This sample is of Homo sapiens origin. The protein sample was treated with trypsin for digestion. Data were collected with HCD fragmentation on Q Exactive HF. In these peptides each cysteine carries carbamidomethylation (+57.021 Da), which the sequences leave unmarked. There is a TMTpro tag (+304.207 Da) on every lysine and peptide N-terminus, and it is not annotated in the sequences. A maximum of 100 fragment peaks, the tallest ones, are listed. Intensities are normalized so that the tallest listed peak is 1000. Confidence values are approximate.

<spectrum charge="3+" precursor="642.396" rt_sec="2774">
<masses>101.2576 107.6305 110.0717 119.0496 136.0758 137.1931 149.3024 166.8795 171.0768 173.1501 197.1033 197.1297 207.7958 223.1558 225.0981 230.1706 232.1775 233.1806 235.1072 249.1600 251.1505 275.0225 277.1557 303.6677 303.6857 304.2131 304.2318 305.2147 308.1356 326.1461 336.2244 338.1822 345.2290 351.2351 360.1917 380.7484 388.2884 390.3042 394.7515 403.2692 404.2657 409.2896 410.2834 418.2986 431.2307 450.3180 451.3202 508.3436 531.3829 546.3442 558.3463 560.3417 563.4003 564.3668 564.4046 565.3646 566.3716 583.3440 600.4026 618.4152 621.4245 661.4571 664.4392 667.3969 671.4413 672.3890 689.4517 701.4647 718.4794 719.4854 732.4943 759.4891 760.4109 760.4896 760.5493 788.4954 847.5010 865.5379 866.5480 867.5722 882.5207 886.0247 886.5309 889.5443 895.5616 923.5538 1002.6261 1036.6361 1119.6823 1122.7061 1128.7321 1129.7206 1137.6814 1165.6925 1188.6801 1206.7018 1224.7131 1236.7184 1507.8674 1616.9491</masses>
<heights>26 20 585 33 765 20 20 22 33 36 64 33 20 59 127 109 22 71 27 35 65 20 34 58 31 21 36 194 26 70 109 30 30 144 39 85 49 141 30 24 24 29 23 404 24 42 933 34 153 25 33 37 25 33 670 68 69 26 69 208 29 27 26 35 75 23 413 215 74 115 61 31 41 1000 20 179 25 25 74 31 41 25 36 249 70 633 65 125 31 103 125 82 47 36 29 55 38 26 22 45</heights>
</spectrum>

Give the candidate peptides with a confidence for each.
{"LLSAAYITSHLK": "very high"}

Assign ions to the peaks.
110.0717 immonium H, 136.0758 immonium Y, 197.1033 int(SH-CO), 223.1558 int(HL-CO), 225.0981 int(SH), 235.1072 int(AY), 249.1600 int(YI-CO), 251.1505 int(HL), 277.1557 int(YI), 305.2147 tag ion, 308.1356 int(TSH-H2O), 326.1461 int(TSH), 338.1822 int(SHL), 351.2351 y3++, 390.3042 a1, 394.7515 y4++, 418.2986 b1, 451.3202 y1, 531.3829 b2, 564.4046 y2, 583.3440 y7++, 600.4026 b3-H2O, 618.4152 b3, 661.4571 a4, 671.4413 b4-H2O, 672.3890 b10-H2O++, 689.4517 b4, 701.4647 y3, 732.4943 a5, 760.4896 b5, 788.4954 y4, 889.5443 y5, 895.5616 a6, 923.5538 b6, 1002.6261 y6, 1036.6361 b7, 1119.6823 b8-H2O, 1137.6814 b8, 1165.6925 y7, 1206.7018 b9-H2O, 1224.7131 b9, 1236.7184 y8